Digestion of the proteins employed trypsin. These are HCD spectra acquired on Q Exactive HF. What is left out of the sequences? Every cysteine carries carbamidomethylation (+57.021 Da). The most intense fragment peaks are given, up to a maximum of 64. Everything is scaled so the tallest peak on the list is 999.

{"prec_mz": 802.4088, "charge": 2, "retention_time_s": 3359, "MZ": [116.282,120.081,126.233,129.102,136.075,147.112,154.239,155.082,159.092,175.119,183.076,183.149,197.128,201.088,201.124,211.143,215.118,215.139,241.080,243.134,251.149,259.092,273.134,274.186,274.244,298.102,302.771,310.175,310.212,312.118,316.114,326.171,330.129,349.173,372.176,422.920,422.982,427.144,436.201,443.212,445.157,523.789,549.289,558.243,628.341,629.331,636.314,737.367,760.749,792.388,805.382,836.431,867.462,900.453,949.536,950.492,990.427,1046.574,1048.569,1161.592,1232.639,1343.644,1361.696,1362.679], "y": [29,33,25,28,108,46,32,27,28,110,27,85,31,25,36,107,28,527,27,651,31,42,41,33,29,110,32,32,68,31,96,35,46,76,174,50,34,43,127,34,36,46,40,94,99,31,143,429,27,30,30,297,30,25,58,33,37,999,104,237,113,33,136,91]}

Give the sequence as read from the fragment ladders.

With a charge of 2+, the precursor at m/z 802.4088 amounts to 1602.803 Da as a neutral molecule.

y series, reading in from the C-terminus, initial value water plus a proton (19.018):
y1 147.112: +128.094 = K
y3 349.173: +202.061 = a gap that could be A + M, or D + S
y4 436.201: +87.028 = S
y5 549.289: +113.088 = L/I
y6 636.314: +87.025 = S
y7 737.367: +101.053 = T
y8 836.431: +99.064 = V
y10 1046.574: +210.143 = a gap that could be L/I + P
y11 1161.592: +115.018 = D
y12 1232.639: +71.047 = A
y13 1361.696: +129.057 = E
MH+ - last y ion: 242.11 = a gap that could be E + L/I, or N + Q

b ladder (N-terminus first), start = proton (1.007):
b2 243.134: +242.127 = a gap that could be E + L/I, or K + N
b3 372.176: +129.042 = E
b4 443.212: +71.036 = A
b5 558.243: +115.031 = D
b 867.462: +309.219 = an open gap

These singly charged ions give only part of the sequence: <242.127>EAD<210.143>VTSLS<202.061>K. Any L could be I.

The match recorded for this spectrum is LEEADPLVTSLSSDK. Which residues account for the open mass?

LE accounts for the 242.127 gap (calc. 242.127).
PL accounts for the 210.143 gap (calc. 210.137).
SD accounts for the 202.061 gap (calc. 202.059).
Its calculated mass is 1602.799 Da, and the precursor gives 1602.803.

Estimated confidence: 99%
Fragment matches: 129.102 y1-H2O | 147.112 y1 | 183.076 int. EA-H2O | 183.149 int. PL-CO | 201.088 int. EA | 201.124 int. VT | 211.143 int. PL | 215.139 a2 | 241.080 int. EE-H2O | 243.134 b2 | 259.092 int. EE | 298.102 int. EAD-H2O | 310.212 int. PLV | 312.118 int. EEA-H2O | 316.114 int. EAD | 326.171 int. DPL | 330.129 int. EEA | 349.173 y3 | 372.176 b3 | 436.201 y4 | 443.212 b4 | 445.157 int. EEAD | 523.789 y10++ | 549.289 y5 | 558.243 b5 | 636.314 y6 | 737.367 y7 | 836.431 y8 | 867.462 b8 | 949.536 y9 | 950.492 b9-H2O | 1046.574 y10 | 1161.592 y11 | 1232.639 y12 | 1343.644 y13-H2O | 1361.696 y13